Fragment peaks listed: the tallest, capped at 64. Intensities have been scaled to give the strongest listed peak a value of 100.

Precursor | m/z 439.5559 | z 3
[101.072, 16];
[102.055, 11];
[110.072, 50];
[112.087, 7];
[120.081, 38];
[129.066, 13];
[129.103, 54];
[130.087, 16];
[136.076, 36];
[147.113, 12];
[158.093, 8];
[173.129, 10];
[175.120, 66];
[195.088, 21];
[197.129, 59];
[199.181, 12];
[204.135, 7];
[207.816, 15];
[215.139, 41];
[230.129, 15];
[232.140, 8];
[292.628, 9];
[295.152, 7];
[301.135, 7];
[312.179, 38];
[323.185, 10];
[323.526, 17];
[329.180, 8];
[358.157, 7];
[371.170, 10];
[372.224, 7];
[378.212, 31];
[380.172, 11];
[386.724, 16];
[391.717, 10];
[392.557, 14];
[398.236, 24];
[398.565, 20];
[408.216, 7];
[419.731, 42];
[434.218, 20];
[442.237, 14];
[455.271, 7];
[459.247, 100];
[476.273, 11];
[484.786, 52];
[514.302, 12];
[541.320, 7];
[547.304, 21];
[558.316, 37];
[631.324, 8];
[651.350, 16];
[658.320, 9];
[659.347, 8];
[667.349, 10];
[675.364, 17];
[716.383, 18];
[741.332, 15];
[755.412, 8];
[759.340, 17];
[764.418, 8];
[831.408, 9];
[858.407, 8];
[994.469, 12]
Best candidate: KGHYDGTVFHR
Assignment confidence: 0.99
Chemical formula: C59H85N19O16
Calculated monoisotopic mass: 1315.6422 Da
Error: +2.8 ppm
Precursor neutral mass: 1315.646 Da
Order not shown by the fragments: K1-H3, G6-T7
Peak annotations:
[101.072, 16] (?);
[102.055, 11] (?);
[110.072, 50] (immonium H);
[112.087, 7] (immonium R-NH3);
[120.081, 38] (immonium F);
[129.066, 13] (?);
[129.103, 54] (?);
[130.087, 16] (?);
[136.076, 36] (immonium Y);
[147.113, 12] (?);
[158.093, 8] (y1-NH3+);
[173.129, 10] (?);
[175.120, 66] (y1+);
[195.088, 21] (int GH);
[197.129, 59] (?);
[199.181, 12] (?);
[204.135, 7] (?);
[207.816, 15] (?);
[215.139, 41] (?);
[230.129, 15] (y3++);
[232.140, 8] (?);
[292.628, 9] (b5-NH3++);
[295.152, 7] (y2-NH3+);
[301.135, 7] (b5++);
[312.179, 38] (y2+);
[323.185, 10] (b3+);
[323.526, 17] (?);
[329.180, 8] (?);
[358.157, 7] (?);
[371.170, 10] (b7-H2O++);
[372.224, 7] (?);
[378.212, 31] (?);
[380.172, 11] (b7++);
[386.724, 16] (?);
[391.717, 10] (?);
[392.557, 14] (?);
[398.236, 24] (?);
[398.565, 20] (?);
[408.216, 7] (?);
[419.731, 42] (?);
[434.218, 20] (?);
[442.237, 14] (?);
[455.271, 7] (?);
[459.247, 100] (y3+);
[476.273, 11] (?);
[484.786, 52] (?);
[514.302, 12] (?);
[541.320, 7] (?);
[547.304, 21] (?);
[558.316, 37] (y4+);
[631.324, 8] (?);
[651.350, 16] (?);
[658.320, 9] (?);
[659.347, 8] (?);
[667.349, 10] (?);
[675.364, 17] (?);
[716.383, 18] (y6+);
[741.332, 15] (b7-H2O+);
[755.412, 8] (?);
[759.340, 17] (b7+);
[764.418, 8] (?);
[831.408, 9] (y7+);
[858.407, 8] (b8+);
[994.469, 12] (y8+)

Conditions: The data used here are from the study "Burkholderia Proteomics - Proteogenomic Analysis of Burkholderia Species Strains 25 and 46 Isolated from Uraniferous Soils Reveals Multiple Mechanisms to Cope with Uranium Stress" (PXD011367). Sample: Burkholderia sp. H5.7(2011). Sample conditions: strain: SRS-46; genome: SAMN08567954; material: cells; treatment: uranyl nitrate; dose: 1000 µM uranium; time: 1 day; medium: 4 M medium with 0.04% yeast extract. Digestion protease: trypsin. Which instrument? Q Exactive.